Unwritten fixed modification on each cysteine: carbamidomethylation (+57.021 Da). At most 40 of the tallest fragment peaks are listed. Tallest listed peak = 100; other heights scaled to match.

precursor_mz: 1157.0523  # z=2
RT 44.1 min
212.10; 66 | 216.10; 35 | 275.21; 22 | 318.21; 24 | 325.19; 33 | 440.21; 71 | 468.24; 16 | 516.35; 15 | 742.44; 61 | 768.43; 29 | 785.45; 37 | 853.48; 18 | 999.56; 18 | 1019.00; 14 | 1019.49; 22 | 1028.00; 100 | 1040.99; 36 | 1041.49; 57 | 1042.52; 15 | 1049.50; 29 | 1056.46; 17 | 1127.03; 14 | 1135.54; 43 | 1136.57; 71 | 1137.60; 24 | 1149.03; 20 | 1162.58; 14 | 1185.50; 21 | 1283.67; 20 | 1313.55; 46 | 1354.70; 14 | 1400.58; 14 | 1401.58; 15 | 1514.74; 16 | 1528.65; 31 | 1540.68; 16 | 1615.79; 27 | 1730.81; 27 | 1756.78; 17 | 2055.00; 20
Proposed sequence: unknown
Precursor neutral mass: 2312.090 Da

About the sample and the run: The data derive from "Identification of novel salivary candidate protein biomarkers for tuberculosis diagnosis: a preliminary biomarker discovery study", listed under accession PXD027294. The sample analysed here came from Homo sapiens. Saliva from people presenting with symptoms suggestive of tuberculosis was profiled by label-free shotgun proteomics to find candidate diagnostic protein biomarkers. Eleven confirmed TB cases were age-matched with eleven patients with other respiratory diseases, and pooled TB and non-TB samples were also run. The digest was prepared with trypsin. Note that the data were acquired on Q Exactive with HCD fragmentation.